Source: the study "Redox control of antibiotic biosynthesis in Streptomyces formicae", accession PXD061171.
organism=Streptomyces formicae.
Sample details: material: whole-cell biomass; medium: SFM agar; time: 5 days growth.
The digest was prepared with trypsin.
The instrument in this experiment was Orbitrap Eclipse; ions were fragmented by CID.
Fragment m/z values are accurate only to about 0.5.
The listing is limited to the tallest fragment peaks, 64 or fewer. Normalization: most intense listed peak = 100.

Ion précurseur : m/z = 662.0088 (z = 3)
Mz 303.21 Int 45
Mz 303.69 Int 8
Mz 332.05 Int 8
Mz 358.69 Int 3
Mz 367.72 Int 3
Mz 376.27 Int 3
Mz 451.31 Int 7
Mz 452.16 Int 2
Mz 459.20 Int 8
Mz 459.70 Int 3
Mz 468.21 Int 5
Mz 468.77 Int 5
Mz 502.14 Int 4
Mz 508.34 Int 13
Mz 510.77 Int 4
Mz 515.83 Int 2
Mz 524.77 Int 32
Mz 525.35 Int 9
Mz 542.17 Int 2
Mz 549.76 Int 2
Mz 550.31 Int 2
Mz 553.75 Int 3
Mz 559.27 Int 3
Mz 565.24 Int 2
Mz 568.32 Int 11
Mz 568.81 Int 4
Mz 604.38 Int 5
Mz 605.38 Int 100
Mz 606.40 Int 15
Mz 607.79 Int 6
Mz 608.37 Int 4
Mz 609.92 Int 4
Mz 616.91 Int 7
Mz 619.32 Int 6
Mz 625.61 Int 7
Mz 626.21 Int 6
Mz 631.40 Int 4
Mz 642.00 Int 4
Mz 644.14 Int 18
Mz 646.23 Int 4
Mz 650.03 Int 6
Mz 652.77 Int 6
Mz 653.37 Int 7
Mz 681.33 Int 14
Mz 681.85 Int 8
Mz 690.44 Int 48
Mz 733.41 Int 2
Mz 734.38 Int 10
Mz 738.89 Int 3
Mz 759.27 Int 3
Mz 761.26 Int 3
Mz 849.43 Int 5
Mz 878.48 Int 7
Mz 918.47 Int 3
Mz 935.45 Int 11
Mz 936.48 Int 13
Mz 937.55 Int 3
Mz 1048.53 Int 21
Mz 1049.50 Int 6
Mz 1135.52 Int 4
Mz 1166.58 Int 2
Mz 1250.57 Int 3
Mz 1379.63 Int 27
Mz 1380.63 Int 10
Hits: {"[+304.2071]-ADGADGSGISDEPGK[+304.2071]": "99%"}
Modifications: a TMTpro tag on the N-terminus and a TMTpro tag on K15 | Calculated monoisotopic mass: 1983.0042 Da | Cleavages seen: 9 of 14 | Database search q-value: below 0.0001 | Precursor neutral mass: 1983.005 Da | Order taken from the database: D2-A4, D5-S7, D11-E12
Peaks accounted for:
  605.38 y3
  690.44 b12^2
  303.21 y3^2
  524.77 b9^2
  1379.63 b12
  1048.53 b9
  606.40 y3+i
  681.33 b12-18^2
  508.34 y2
  936.48 y6
  568.32 b10^2
  935.45 b8
  1380.63 b12+i
  734.38 b5 or y4
  525.35 y7^2
  459.20 b8-18^2
  451.31 y1
  878.48 b7
  619.32 b4
  849.43 y5
  468.21 b8^2
  1135.52 b10
  553.75 y8^2
  918.47 y6-18
  937.55 y6+i
  559.27 b10-18^2
  376.27 b1
  452.16 y1+i